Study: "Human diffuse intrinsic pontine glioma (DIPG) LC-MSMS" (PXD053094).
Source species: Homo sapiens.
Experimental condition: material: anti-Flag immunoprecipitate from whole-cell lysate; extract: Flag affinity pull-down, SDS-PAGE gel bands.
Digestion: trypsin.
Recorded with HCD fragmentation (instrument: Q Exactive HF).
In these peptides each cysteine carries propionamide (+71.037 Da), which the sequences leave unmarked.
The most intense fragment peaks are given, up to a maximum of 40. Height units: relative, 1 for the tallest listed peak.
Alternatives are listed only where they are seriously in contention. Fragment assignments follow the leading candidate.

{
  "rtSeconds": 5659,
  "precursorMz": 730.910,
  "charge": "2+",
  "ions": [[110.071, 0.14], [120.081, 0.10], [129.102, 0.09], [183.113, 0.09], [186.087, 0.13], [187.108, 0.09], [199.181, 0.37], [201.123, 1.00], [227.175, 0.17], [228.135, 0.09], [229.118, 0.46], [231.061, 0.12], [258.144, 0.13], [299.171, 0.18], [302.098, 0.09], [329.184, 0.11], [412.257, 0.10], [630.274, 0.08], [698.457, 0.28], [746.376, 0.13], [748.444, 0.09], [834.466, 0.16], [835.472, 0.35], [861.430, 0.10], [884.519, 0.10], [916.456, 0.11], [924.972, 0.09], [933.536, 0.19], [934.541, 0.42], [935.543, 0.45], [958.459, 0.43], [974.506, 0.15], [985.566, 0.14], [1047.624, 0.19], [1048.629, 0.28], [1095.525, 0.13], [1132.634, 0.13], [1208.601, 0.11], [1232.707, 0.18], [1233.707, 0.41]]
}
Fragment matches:
- 698.46: y6
- 884.52: y8
- 985.57: y9
- 1132.63: y10
- 187.11: b2
- 258.14: b3
- 329.18: b4
- 120.08: imm F
Assignment: SVAAFTADPLSLLR, probability 90%
Modifications: none
Formula: C66H109N17O20
Calculated mass: 1459.8035 Da
Backbone bonds with an ion: 6 of 13
Stretches of unproven order: S1-V2, A7-D8, P9-R14